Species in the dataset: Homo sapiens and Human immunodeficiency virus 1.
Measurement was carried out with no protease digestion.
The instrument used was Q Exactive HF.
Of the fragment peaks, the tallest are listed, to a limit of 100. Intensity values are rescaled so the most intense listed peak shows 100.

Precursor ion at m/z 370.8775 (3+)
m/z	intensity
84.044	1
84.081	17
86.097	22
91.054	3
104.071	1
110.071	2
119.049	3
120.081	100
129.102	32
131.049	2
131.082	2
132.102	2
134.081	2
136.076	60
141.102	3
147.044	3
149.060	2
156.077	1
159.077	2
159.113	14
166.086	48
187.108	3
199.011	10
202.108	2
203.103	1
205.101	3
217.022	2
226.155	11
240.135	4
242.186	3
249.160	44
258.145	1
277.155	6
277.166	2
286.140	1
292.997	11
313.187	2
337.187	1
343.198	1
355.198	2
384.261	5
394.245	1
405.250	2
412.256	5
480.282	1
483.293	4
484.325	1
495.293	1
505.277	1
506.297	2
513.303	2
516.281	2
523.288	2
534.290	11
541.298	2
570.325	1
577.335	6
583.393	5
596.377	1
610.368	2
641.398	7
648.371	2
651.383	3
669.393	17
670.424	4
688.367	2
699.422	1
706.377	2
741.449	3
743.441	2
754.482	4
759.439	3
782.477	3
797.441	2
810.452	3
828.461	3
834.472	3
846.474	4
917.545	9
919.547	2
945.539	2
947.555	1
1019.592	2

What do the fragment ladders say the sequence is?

The precursor ion at m/z 370.8775 carries charge 3+, so its neutral mass is 1109.611 Da.

y series read C-terminus first; origin at water plus a proton (19.018):
y1 166.086: +147.068 = F
y ion 480.282: +314.196 = residues left unassigned
y ion 577.335: +97.053 = P
y ion 706.377: +129.042 = E
y ion 834.472: +128.095 = K
y ion 947.555: +113.083 = L/I
The whole peptide (MH+) lies 163.06 above the last y ion, matching Y

b fragments, read from the N-terminus, starting with one proton (1.007):
b2 277.155: +276.148 = tentatively L/I + Y, order unknown
b3 405.250: +128.095 = K
b4 534.290: +129.040 = E
b6 759.439: +225.149 = tentatively K + P, order unknown
b7 846.474: +87.035 = S
b8 945.539: +99.065 = V
Mass difference, last b ion to MH+ minus H2O: 147.07 = F

b 759.439 plus y 480.282 differs from the neutral mass plus two protons by 128.10 = K

We match the spectrum to YIKEPKSVF, calculated mass 1109.612 Da. Telling L from I takes more than these masses.

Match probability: 0.99
Marked peaks: 84.044 -> immonium E-H2O, 84.081 -> immonium K-NH3, 86.097 -> immonium L/I, 120.081 -> immonium F, 136.076 -> immonium Y, 159.113 -> SV-CO internal, 166.086 -> y1+, 187.108 -> SV internal, 226.155 -> PK internal, 240.135 -> KE-H2O internal, 242.186 -> IK internal, 249.160 -> a2+, 258.145 -> KE internal, 277.155 -> b2+, 313.187 -> PKS internal, 337.187 -> KEP-H2O internal, 355.198 -> KEP internal, 405.250 -> b3+, 412.256 -> PKSV internal, 480.282 -> y4+, 483.293 -> KEPK internal, 506.297 -> a4+, 516.281 -> b4-H2O+, 534.290 -> b4+, 577.335 -> y5+, 688.367 -> y6-H2O+, 706.377 -> y6+, 759.439 -> b6+, 828.461 -> b7-H2O+, 834.472 -> y7+, 846.474 -> b7+, 917.545 -> a8+, 945.539 -> b8+, 947.555 -> y8+